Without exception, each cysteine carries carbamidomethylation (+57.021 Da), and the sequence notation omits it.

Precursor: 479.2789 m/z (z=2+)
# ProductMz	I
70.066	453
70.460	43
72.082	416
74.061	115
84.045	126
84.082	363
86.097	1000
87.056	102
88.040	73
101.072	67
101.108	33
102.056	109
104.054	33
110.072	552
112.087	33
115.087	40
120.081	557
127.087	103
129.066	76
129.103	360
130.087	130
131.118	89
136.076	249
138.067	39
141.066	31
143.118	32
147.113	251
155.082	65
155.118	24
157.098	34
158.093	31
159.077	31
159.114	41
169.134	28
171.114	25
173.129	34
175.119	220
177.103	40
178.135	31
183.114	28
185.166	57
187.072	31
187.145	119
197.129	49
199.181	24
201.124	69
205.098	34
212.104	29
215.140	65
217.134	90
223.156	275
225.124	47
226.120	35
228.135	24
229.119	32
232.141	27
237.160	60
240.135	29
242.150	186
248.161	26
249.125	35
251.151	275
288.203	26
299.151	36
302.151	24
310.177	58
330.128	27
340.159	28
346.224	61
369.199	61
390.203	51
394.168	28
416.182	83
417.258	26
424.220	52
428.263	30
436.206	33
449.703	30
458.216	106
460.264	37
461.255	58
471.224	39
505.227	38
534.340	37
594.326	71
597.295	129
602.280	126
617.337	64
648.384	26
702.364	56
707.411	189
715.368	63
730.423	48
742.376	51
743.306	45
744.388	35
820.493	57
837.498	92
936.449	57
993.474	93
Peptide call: HILGLNYK [uncertain]; else HLLGLNYK [uncertain]
Mass alone cannot separate the I and L versions.
Measured neutral mass: 956.543 Da
Fragment matches (top candidate):
imm. K-NH3 84.08
imm. L/I 86.10
imm. N 87.06
imm. K 101.11
imm. H 110.07
y1-H2O 129.10
y1-NH3 130.09
imm. Y 136.08
y1 147.11
a2 223.16
b2 251.15
y2 310.18
b3-H2O 346.22
y3 424.22
b5 534.34
y5 594.33
b6 648.38
y6 707.41
y7 820.49

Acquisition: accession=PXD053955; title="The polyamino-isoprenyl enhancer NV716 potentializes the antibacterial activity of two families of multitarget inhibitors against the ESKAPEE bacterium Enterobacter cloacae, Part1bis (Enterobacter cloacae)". organism=Enterobacter cloacae. Sample conditions: strain: ATCC 23355; material: cell lysate; extract: streptavidin enrichment of click-labelled proteins. The enzyme used for digestion was trypsin. The instrument in this experiment was Q Exactive Plus. Fragment peaks have been charge-reduced to 1+ wherever their charge could be determined.